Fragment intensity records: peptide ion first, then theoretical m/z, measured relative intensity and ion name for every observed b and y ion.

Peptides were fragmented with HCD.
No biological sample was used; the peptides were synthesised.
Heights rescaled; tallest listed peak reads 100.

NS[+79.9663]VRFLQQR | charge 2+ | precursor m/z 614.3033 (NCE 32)
175.1190 : 40 "y1",
303.1775 : 8 "y2",
424.2485 : 22 "y6 2+",
431.2361 : 17 "y3",
473.7827 : 100 "y7 2+",
544.3202 : 39 "y4",
691.3886 : 48 "y5",
847.4897 : 2 "y6"

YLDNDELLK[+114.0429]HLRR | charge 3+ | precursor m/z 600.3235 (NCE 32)
175.1190 : 8 "y1",
277.1547 : 5 "b2",
392.1816 : 2 "b3",
525.3382 : 4 "y7 2+",
589.8594 : 13 "y8 2+",
647.3729 : 5 "y9 2+",
704.3944 : 24 "y10 2+",
761.9079 : 100 "y11 2+",
818.4499 : 30 "y12 2+"

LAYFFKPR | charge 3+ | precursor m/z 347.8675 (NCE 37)
175.1190 : 38 "y1",
185.1284 : 4 "b2",
272.1717 : 54 "y2",
274.1712 : 6 "y4 2+",
347.7054 : 8 "y5 2+",
400.2667 : 36 "y3",
429.2371 : 3 "y6 2+",
547.3351 : 100 "y4",
694.4035 : 80 "y5",
857.4669 : 4 "y6"

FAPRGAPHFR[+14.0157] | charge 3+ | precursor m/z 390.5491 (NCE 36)
189.1346 : 98 "y1",
219.1128 : 12 "b2",
237.1346 : 39 "y3 2+",
285.6610 : 18 "y4 2+",
300.6663 : 1 "b6 2+",
321.1795 : 1 "y5 2+",
336.2030 : 87 "y2",
349.6903 : 1 "y6 2+",
417.7221 : 5 "b8 2+",
427.7408 : 13 "y7 2+",
472.2667 : 7 "b4",
473.2619 : 58 "y3",
476.2672 : 100 "y8 2+",
511.7858 : 76 "y9 2+",
529.2881 : 20 "b5",
570.3147 : 54 "y4",
600.3253 : 46 "b6",
641.3518 : 10 "y5",
698.3733 : 60 "y6",
834.4370 : 5 "b8"

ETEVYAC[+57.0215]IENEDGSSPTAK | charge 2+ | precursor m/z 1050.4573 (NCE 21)
147.1128 : 12 "y1",
218.1499 : 17 "y2",
231.0975 : 6 "b2",
319.1976 : 4 "y3",
360.1401 : 57 "b3",
416.2504 : 100 "y4",
459.2086 : 72 "b4",
503.2824 : 47 "y5",
590.3144 : 11 "y6",
622.2719 : 48 "b5",
647.3359 : 33 "y7",
693.3090 : 58 "b6",
704.3065 : 5 "y13 2+",
739.8250 : 3 "y14 2+",
762.3629 : 33 "y8",
821.3567 : 31 "y15 2+",
853.3397 : 28 "b7",
870.8909 : 20 "y16 2+",
891.4054 : 23 "y9",
935.4122 : 11 "y17 2+",
966.4237 : 34 "b8",
985.9360 : 2 "y18 2+",
1005.4484 : 58 "y10",
1095.4663 : 24 "b9",
1134.4910 : 96 "y11",
1209.5093 : 6 "b10",
1247.5750 : 47 "y12",
1338.5519 : 10 "b11",
1407.6056 : 83 "y13",
1453.5787 : 6 "b12",
1478.6428 : 80 "y14",
1510.6002 : 3 "b13",
1597.6322 : 7 "b14",
1641.7061 : 56 "y15",
1684.6643 : 10 "b15",
1740.7745 : 7 "y16",
1882.7648 : 2 "b17",
1953.8019 : 2 "b18"

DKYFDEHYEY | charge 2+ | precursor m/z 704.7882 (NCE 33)
182.0812 : 31 "y1",
244.1292 : 100 "b2",
311.1237 : 10 "y2",
407.1925 : 75 "b3",
468.1983 : 44 "b7 2+",
474.1871 : 8 "y3",
549.7300 : 10 "b8 2+",
554.2609 : 15 "b4",
611.2460 : 48 "y4",
614.2513 : 15 "b9 2+",
647.2748 : 11 "y9 2+",
669.2878 : 15 "b5",
740.2886 : 16 "y5",
798.3304 : 16 "b6",
855.3156 : 61 "y6",
935.3893 : 38 "b7",
1002.3840 : 34 "y7",
1098.4528 : 8 "b8",
1165.4473 : 38 "y8",
1227.4952 : 2 "b9"

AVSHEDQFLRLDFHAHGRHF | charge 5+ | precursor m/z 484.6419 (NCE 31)
166.0863 : 12 "y1",
171.1128 : 31 "b2",
303.1452 : 7 "y2",
327.1670 : 43 "y5 2+",
336.8352 : 8 "y8 3+",
362.6855 : 34 "y6 2+",
431.2150 : 35 "y7 2+",
459.2463 : 7 "y3",
502.6006 : 7 "y12 3+",
504.7492 : 100 "y8 2+",
516.2678 : 53 "y4",
551.6234 : 23 "y13 3+",
594.3096 : 32 "y14 3+",
618.8047 : 11 "y10 2+",
632.6519 : 19 "y15 3+",
653.3267 : 69 "y5",
654.3186 : 20 "b17 3+",
675.6661 : 83 "y16 3+",
706.3519 : 20 "b12 2+",
721.3524 : 16 "y17 3+",
724.3638 : 50 "y6",
750.3631 : 17 "y18 3+"

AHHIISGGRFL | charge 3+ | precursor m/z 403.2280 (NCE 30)
173.5847 : 1 "b3 2+",
209.1033 : 12 "b2",
230.1268 : 2 "b4 2+",
279.1703 : 2 "y2",
286.6688 : 1 "b5 2+",
318.6768 : 2 "y6 2+",
330.1848 : 3 "b6 2+",
346.1622 : 75 "b3",
459.2463 : 34 "b4",
492.2929 : 7 "y4",
500.2903 : 1 "y9 2+",
549.3143 : 31 "y5",
568.8198 : 2 "y10 2+",
572.3303 : 1 "b5",
636.3464 : 100 "y6",
749.4304 : 7 "y7",
862.5145 : 2 "y8"

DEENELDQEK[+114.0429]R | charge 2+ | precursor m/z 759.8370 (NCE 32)
175.1190 : 20 "y1",
245.0768 : 54 "b2",
374.1194 : 19 "b3",
417.2568 : 25 "y2",
451.7382 : 2 "y6 2+",
488.1623 : 12 "b4",
516.2595 : 2 "y7 2+",
546.2994 : 20 "y3",
573.2809 : 3 "y8 2+",
617.2050 : 26 "b5",
637.8022 : 4 "y9 2+",
674.3580 : 46 "y4",
730.2890 : 3 "b6",
789.3849 : 100 "y5",
902.4690 : 88 "y6",
1031.5116 : 38 "y7",
1102.4171 : 1 "b9",
1145.5546 : 40 "y8",
1274.5972 : 13 "y9"

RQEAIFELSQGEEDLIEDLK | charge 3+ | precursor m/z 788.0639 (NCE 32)
147.1128 : 10 "y1",
260.1969 : 16 "y2",
373.2032 : 3 "b6 2+",
375.2238 : 11 "y3",
414.2096 : 7 "b3",
437.7245 : 10 "b7 2+",
485.2467 : 10 "b4",
494.2665 : 2 "b8 2+",
504.2664 : 23 "y4",
537.7825 : 3 "b9 2+",
598.3307 : 52 "b5",
617.3505 : 17 "y5",
630.3226 : 6 "b11 2+",
730.4345 : 10 "y6",
745.3992 : 35 "b6",
845.4615 : 14 "y7",
874.4418 : 100 "b7",
974.5041 : 13 "y8",
987.5258 : 25 "b8",
1074.5579 : 15 "b9",
1103.5466 : 4 "y9",
1160.5681 : 37 "y10",
1202.6165 : 3 "b10",
1288.6267 : 3 "y11",
1375.6587 : 10 "y12"

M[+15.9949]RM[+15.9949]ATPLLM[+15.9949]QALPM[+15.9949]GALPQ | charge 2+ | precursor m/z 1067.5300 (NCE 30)
147.0764 : 14 "y1",
244.1292 : 100 "y2",
304.1438 : 1 "b2",
357.2133 : 11 "y3",
522.2163 : 2 "b4",
547.2638 : 3 "b9 2+",
611.2931 : 3 "b10 2+",
623.2640 : 14 "b5",
646.8116 : 12 "b11 2+",
703.3536 : 2 "b12 2+",
729.3600 : 26 "y7",
833.4008 : 4 "b7",
842.4440 : 2 "y8",
853.9084 : 1 "b15 2+",
889.4270 : 2 "b16 2+",
946.4849 : 8 "b8",
1093.5203 : 3 "b9",
1221.5789 : 2 "b10",
1292.6160 : 4 "b11",
1405.7001 : 24 "b12"

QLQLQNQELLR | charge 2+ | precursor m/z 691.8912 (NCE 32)
175.1190 : 26 "y1",
242.1499 : 36 "b2",
288.2030 : 18 "y2",
370.2085 : 29 "b3",
401.2871 : 20 "y3",
483.2926 : 4 "b4",
507.2906 : 4 "y8 2+",
530.3297 : 20 "y4",
571.3198 : 2 "y9 2+",
658.3882 : 22 "y5",
772.4312 : 86 "y6",
900.4897 : 100 "y7",
1013.5738 : 99 "y8",
1141.6324 : 98 "y9",
1254.7164 : 5 "y10"

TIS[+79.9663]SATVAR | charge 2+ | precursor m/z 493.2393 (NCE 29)
175.1190 : 14 "y1",
215.1390 : 38 "b2",
246.1561 : 10 "y2",
345.2245 : 10 "y3",
382.1374 : 5 "b3",
442.7155 : 4 "y8 2+",
446.2722 : 40 "y4",
517.3093 : 29 "y5",
604.3413 : 45 "y6",
771.3397 : 100 "y7"